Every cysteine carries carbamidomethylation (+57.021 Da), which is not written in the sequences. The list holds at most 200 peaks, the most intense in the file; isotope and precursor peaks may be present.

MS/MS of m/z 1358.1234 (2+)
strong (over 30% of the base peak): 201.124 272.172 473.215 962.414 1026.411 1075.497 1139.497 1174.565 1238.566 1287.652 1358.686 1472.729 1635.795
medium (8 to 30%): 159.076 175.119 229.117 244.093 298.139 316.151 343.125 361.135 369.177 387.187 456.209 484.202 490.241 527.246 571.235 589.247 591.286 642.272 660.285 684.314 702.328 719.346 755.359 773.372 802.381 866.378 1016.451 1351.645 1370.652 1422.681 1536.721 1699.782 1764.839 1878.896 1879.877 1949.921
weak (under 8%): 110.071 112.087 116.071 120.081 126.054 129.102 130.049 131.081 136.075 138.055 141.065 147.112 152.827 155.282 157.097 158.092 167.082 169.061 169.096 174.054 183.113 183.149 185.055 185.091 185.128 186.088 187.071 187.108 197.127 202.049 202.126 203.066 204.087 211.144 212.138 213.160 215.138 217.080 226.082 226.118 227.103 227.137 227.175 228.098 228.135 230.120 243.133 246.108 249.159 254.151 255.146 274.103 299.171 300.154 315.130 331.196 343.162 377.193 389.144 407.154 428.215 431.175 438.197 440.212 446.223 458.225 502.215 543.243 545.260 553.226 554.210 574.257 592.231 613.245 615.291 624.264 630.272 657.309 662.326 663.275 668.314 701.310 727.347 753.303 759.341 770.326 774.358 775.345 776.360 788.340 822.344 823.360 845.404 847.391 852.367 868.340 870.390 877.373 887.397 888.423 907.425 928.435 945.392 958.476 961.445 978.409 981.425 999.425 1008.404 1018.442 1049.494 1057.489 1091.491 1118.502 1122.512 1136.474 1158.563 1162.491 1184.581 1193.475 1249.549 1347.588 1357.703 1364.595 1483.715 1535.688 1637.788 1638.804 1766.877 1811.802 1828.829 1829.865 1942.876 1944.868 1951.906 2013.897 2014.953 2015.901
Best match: DISASDLANEYNALVLCM(+15.99)GATW(+31.99)PR [0.90]
Monoisotopic mass: 2714.2316 Da
Error: +0.2 ppm
Bond coverage: 21 of 23
Precursor neutral mass: 2714.232 Da
Residues the ladder does not order: D1-I2, S5-D6
Assignments:
R-NH3 immonium	112.087
internal SA-CO	131.081
Y immonium	136.075
internal SA-H2O	141.065
y1-NH3	158.092
internal SA	159.076
y1	175.119
internal SD-H2O	185.055
internal LA	185.128
internal AN	186.088
a2	201.124
a2 isotope	202.126
internal SD	203.066
internal LV	213.160
internal NE-H2O	226.082
internal SAS-H2O	228.098
b2	229.117
b2 isotope	230.120
internal NE	244.093
internal SAS	246.108
y2-NH3	255.146
y2	272.172
internal ASD	274.103
b3-H2O	298.139
internal LAN	299.171
internal DLA	300.154
internal ANE	315.130
b3	316.151
internal SASD	361.135
b4-H2O	369.177
b4	387.187
internal NEY-H2O	389.144
internal NEY	407.154
internal LANE	428.215
b5-H2O	456.209
y3-NH3	473.215
y3	490.241
b6-H2O	571.235
y4-NH3	574.257
b6	589.247
y4	591.286
y5	662.326
b7-H2O	684.314
b7	702.328
y6	719.346
b8-H2O	755.359
b8	773.372
y7-CH4SO	802.381
y7	866.378
b9-NH3	870.390
y8-CH4SO	962.414
b10-NH3	999.425
y8-H2O	1008.404
b10	1016.451
y8	1026.411
y9-CH4SO	1075.497
y9	1139.497
b11-NH3	1162.491
y10-CH4SO	1174.565
y10	1238.566
y11-CH4SO	1287.652
y11	1351.645
y12-CH4SO	1358.686
b13	1364.595
y12	1422.681
y13-CH4SO	1472.729
y13	1536.721
y14-CH4SO	1635.795
y14	1699.782
y15-CH4SO	1764.839
y15-NH3	1811.802
y15	1828.829
y16	1942.876
y17-CH4SO	1949.921
y17	2013.897

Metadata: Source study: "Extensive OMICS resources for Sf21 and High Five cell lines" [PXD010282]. The study covers Spodoptera frugiperda and Trichoplusia ni. Recorded for this sample: strain: Sf21; material: cells; extract: tryptic peptides, high pH reversed-phase prefractionated; method: MaxQuant Andromeda peak list, HCD FTMS. Protein digestion was performed with trypsin. Multiply charged fragments may be listed at their singly charged m/z, since the data were charge-deconvoluted.